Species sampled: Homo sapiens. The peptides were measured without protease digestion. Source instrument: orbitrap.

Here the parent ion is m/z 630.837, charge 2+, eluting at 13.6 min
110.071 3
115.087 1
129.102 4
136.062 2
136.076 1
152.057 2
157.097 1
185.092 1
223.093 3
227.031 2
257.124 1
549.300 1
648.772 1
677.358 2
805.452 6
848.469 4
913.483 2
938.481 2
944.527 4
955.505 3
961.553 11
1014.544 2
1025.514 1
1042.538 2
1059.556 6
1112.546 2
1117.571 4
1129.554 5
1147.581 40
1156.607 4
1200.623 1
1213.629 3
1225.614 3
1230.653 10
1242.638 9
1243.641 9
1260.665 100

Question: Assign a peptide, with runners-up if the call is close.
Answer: SPDRKQSRSSL
Confidence in the match: 99%
Alternative assignments: none in contention

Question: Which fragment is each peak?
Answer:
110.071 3 unknown
115.087 1 unknown
129.102 4 unknown
136.062 2 unknown
136.076 1 unknown
152.057 2 unknown
157.097 1 a2
185.092 1 b2
223.093 3 unknown
227.031 2 unknown
257.124 1 unknown
549.300 1 y5
648.772 1 unknown
677.358 2 y6
805.452 6 y7
848.469 4 unknown
913.483 2 unknown
938.481 2 b8-NH3
944.527 4 y8-NH3
955.505 3 b8
961.553 11 y8
1014.544 2 a9
1025.514 1 b9-NH3
1042.538 2 b9
1059.556 6 y9-NH3
1112.546 2 b10-NH3
1117.571 4 unknown
1129.554 5 unknown
1147.581 40 unknown
1156.607 4 y10-NH3
1200.623 1 unknown
1213.629 3 unknown
1225.614 3 unknown
1230.653 10 unknown
1242.638 9 unknown
1243.641 9 unknown
1260.665 100 prec

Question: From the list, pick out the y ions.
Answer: y5, y6, y7 and y8.